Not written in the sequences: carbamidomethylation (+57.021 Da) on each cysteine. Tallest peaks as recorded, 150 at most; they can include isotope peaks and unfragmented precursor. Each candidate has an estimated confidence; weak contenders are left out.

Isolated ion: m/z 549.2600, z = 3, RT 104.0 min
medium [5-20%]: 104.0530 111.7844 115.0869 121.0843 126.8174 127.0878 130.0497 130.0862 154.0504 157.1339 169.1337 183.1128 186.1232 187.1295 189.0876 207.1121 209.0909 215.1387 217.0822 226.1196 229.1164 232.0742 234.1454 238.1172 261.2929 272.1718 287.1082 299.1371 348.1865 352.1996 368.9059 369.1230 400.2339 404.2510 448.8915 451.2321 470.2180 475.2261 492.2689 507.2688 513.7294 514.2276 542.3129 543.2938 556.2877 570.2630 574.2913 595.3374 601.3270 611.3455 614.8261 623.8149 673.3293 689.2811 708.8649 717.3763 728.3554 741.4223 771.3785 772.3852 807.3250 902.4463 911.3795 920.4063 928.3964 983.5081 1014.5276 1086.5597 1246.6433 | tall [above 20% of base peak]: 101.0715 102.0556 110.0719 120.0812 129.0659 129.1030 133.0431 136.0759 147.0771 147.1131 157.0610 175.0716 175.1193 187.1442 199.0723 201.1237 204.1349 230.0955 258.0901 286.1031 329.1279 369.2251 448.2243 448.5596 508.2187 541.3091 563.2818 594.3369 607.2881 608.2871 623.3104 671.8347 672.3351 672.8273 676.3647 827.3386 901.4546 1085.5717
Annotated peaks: {"102.0556": "imm. E", "672.3351": "y12^2+ M+1", "671.8347": "y12^2+", "110.0719": "imm. H", "157.0610": "b2-H2O", "286.1031": "b3-H2O", "204.1349": "y2", "129.1030": "y1-H2O", "147.0771": "a2", "133.0431": "imm. C(cam)", "623.3104": "y11^2+", "175.0716": "b2", "448.5596": "y12^3+ M+1", "448.2243": "y12^3+", "329.1279": "int. PCA", "901.4546": "y8", "147.1131": "y1", "541.3091": "y5", "1085.5717": "y10", "130.0862": "y1-NH3", "623.8149": "y11^2+ M+1", "451.2321": "y8^2+", "542.3129": "y5 M+1", "404.2510": "y4", "741.4223": "y7", "543.2938": "y10^2+", "186.1232": "y2-H2O", "448.8915": "y12^3+ M+2", "287.1082": "b3-H2O M+1"}
Proposed peptides:
* SSEPCALCSLHSIGK (near certain, 99%)
Molecular formula: C67H112N20O24S2 | Calculated mass: 1644.7600 Da | Error: -1.1 ppm | Matched intensity: 42% | Backbone bonds with an ion: 10 of 14 | From protein: Macrophage migration inhibitory factor (MIF, P14174) | Measured neutral mass: 1644.758 Da

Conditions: The sample originates from Homo sapiens. The sample: material: cells; extract: HLA class I bound peptides (immunoprecipitation); fraction: SCX fraction 2. Fragmentation mode: HCD.